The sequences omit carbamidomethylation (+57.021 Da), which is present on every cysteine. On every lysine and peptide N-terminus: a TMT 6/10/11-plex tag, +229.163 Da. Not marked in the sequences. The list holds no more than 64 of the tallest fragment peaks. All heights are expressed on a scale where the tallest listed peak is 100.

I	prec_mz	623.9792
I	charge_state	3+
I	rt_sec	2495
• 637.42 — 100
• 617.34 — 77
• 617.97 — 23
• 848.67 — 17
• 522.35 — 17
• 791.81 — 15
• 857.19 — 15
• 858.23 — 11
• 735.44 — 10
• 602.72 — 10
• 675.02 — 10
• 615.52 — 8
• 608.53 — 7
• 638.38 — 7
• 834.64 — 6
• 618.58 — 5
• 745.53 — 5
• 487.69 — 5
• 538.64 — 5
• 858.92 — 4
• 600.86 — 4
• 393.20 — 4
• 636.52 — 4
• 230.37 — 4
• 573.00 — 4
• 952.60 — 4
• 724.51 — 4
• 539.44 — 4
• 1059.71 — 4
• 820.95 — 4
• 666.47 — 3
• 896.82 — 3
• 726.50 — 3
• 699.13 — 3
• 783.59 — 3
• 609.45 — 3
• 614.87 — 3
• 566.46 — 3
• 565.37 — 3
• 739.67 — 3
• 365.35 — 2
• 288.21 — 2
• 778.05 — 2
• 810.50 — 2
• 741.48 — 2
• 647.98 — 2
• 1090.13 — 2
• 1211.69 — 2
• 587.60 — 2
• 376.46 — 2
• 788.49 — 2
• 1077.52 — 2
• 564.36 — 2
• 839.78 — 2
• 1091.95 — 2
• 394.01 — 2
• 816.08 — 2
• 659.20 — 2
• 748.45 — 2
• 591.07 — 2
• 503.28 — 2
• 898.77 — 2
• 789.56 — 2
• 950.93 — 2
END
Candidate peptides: unidentified
Measured neutral mass: 1868.916 Da

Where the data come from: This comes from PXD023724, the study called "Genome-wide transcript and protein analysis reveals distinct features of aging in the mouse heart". Species: Mus musculus. Recorded for this sample: strain: Diversity Outbred; material: heart; mixed in run: 10 mice of ages 6, 12 and 18 months, both sexes. Protein digestion was performed with trypsin. Fragmentation was carried out by CID, with Orbitrap Fusion as the instrument. MS2 resolution: low (0.5 m/z tolerance).